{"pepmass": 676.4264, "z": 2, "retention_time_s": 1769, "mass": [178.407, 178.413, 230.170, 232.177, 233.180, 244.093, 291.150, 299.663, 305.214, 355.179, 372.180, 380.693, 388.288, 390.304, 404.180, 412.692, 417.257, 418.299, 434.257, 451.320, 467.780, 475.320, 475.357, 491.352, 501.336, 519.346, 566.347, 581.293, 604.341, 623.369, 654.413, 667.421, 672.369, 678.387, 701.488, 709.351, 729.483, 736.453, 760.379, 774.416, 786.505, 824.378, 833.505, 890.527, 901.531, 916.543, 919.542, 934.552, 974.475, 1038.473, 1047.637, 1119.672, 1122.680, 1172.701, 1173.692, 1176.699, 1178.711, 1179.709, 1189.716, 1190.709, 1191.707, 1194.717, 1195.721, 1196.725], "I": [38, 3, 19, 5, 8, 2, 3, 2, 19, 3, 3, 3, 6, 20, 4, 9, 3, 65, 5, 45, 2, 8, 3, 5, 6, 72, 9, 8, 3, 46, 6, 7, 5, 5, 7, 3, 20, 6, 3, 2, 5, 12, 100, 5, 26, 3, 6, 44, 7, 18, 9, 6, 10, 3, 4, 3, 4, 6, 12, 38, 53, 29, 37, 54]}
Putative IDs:
1. (+304.21)-LTPIGDK(+304.21) 99%
Modified residues: a TMTpro tag on the N-terminus and a TMTpro tag on K7 | Calculated monoisotopic mass: 1350.8368 Da | Matched intensity: 52% | Bond coverage: 6 of 6 | Protein match: GrpE protein homolog 2, mitochondrial (GRPEL2, Q8TAA5) | Protein positions: 166-172 | Residues whose order the peaks leave open: none
Assigned peaks:
* 305.214 = tag ion
* 390.304 = a1
* 417.257 = y5 2+
* 418.299 = b1
* 451.320 = y1
* 467.780 = y6 2+
* 491.352 = a2
* 501.336 = b2-H2O
* 519.346 = b2
* 566.347 = y2
* 623.369 = y3
* 667.421 = prec-H2O 2+
* 701.488 = a4
* 729.483 = b4
* 736.453 = y4
* 786.505 = b5
* 833.505 = y5
* 901.531 = b6
* 916.543 = y6-H2O
* 934.552 = y6

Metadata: The specimen is from Homo sapiens. Conditions of this sample: strain: HCT116; material: cell lysate; extract: soluble fraction after 48-58 °C heat gradient; multiplexed treatments: water control, O-acetyl-ADP-ribose, ADP-ribose, nicotinamide, NAD, AMP (1 mM each). Enzyme used for proteolysis: trypsin. Mass spectrometer: Orbitrap Fusion Lumos. Fragmentation method: HCD.